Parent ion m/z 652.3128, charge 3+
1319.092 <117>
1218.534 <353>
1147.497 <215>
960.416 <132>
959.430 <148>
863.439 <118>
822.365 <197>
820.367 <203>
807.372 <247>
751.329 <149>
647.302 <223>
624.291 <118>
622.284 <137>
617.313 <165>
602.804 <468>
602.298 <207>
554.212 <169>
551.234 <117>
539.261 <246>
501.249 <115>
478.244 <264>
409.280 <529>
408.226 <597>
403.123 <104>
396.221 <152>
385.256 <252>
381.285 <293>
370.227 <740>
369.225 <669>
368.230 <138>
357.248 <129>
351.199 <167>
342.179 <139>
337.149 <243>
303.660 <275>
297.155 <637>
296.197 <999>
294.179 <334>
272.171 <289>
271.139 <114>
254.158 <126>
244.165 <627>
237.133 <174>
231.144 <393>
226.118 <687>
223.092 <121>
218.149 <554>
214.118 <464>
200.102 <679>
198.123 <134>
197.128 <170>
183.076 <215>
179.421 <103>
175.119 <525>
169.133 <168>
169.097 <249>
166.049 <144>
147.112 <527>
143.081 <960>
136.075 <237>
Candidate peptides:
1. AAAQPQAVASTHAEAMSDAK [0.99]
PTMs: none
Bond coverage: 11 of 19
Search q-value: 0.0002
Organism: Homo sapiens
Annotation: 143.081: b2, 147.112: y1, 214.118: b3, 218.149: y2, 271.139: int AAQ, 297.155: int AQP, 342.179: b4, 396.221: int PQAV, 602.804: b13++, 622.284: y6, 751.329: y7, 807.372: y16++, 822.365: y8, 959.430: y9, 1147.497: y11, 1218.534: y12

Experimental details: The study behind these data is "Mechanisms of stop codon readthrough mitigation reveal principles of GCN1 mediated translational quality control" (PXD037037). The study's record names Caenorhabditis elegans and Homo sapiens. Digestion was done with trypsin. Instrument = Q Exactive HF; fragmentation = HCD.